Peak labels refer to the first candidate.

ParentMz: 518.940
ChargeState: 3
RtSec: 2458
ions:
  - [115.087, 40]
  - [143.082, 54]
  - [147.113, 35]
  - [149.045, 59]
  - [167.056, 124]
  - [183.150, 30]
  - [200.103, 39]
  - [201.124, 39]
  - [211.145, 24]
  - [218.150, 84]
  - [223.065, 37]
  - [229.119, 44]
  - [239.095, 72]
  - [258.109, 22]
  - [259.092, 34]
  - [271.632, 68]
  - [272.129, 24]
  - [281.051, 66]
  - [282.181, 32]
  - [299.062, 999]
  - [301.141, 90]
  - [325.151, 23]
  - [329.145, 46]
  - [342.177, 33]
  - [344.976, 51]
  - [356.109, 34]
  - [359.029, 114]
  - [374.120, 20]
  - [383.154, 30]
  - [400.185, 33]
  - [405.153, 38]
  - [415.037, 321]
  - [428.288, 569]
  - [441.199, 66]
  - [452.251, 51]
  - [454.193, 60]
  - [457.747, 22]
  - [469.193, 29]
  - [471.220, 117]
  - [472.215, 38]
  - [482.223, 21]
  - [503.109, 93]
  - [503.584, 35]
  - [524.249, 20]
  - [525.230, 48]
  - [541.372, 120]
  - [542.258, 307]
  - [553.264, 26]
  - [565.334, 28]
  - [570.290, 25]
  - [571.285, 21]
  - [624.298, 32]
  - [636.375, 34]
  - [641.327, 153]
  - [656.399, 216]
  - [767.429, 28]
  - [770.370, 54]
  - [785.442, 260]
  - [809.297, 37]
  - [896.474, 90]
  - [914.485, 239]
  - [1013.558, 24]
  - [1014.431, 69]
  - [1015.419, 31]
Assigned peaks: 147.113 y1, 218.150 y2, 428.288 y4, 541.372 y5, 656.399 y6, 785.442 y7, 914.485 y8, 457.747 y8(2+), 1013.558 y9, 143.082 b2, 342.177 b4, 471.220 b5, 542.258 b6, 641.327 b7, 770.370 b8, 1014.431 b10, 201.124 y2-NH3, 767.429 y7-H2O, 896.474 y8-H2O, 325.151 b4-NH3, 454.193 b5-NH3, 524.249 b6-H2O, 525.230 b6-NH3, 624.298 b7-NH3, 115.087 a2, 183.150 int IP-CO, 200.103 int AQ, 211.145 int IP, 229.119 int VE, 258.109 int QE, 259.092 int EE, 282.181 int PIA, 329.145 int AQE, 356.109 int EED-H2O, 374.120 int EED, 400.185 int AAQE
Potential peptides:
- AAAQEAVEEDIPIAK: 0.99
Modified residues: none; Chemical formula: C67H111N17O25; Protein match: Large ribosomal subunit protein bL12m (MRPL12, P52815); Precursor neutral mass: 1553.798 Da

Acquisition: The specimen is from Homo sapiens. Precursors were fragmented using HCD.